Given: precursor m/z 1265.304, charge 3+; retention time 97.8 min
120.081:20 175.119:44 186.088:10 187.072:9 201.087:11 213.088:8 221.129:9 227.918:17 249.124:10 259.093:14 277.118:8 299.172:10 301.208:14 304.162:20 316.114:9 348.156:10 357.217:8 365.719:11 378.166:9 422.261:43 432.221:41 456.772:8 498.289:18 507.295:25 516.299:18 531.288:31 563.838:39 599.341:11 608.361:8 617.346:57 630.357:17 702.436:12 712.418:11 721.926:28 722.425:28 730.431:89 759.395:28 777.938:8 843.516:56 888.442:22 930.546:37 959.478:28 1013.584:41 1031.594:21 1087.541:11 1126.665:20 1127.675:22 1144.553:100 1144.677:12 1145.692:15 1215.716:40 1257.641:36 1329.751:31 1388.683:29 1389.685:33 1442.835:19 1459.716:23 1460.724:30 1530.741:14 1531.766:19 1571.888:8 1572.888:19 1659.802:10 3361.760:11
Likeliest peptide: [TMT6plex]-ASGATILSTLANLEGEETFEAAMLGQAEEVVQER
Match probability: 99%
Mods: a TMT 6/10/11-plex tag on the N-terminus | Molecular formula: C159[13C]4H266N41[15N]O59S | Calculated monoisotopic mass: 3792.8931 Da | Bond coverage: 26 of 33 | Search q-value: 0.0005 | Protein match: T-complex protein 1 subunit alpha (TCP1, P17987) | Residues: 322-355 | Stretches of unproven order: S2-A4, G15-F19, E20-A21
Fragment annotation:
Imm-F: 120.081
y_1+: 175.119
int. AN: 186.088
int. EG: 187.072
int. EA: 201.087
int. TF-CO: 221.129
int. TF: 249.124
int. EE: 259.093
int. FE: 277.118
int. LAN: 299.172
b_1+: 301.208
y_2+: 304.162
int. EGE: 316.114
int. FEA: 348.156
int. ETF: 378.166
y_3+: 432.221
b_4-H2O+: 498.289
b_4+: 516.299
y_4+: 531.288
b_5-H2O+: 599.341
b_5+: 617.346
y_5+: 630.357
a_6+: 702.436
b_6-H2O+: 712.418
b_6+: 730.431
y_6+: 759.395
b_7+: 843.516
y_7+: 888.442
b_8+: 930.546
y_8+: 959.478
b_9-H2O+: 1013.584
b_9+: 1031.594
y_9+: 1087.541
b_10-H2O+: 1126.665
b_10-H2O+ isotope: 1127.675
y_10+: 1144.553
b_10+: 1144.677
b_11+: 1215.716
y_11+: 1257.641
b_12+: 1329.751
y_12+: 1388.683
y_12+ isotope: 1389.685
b_13+: 1442.835
y_13+: 1459.716
y_13+ isotope: 1460.724
b_14+: 1571.888
y_15+: 1659.802

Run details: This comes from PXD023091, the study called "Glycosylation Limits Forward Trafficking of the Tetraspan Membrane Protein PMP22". This sample is of Homo sapiens origin. The sample: strain: HEK293; material: cell lysate; treatment: anti-myc co-immunoprecipitation (PMP22 bait); extract: anti-myc immunoprecipitate; method: TMT 6-plex, MudPIT LC-MS/MS. Digestion was done with trypsin. Fragmented using HCD.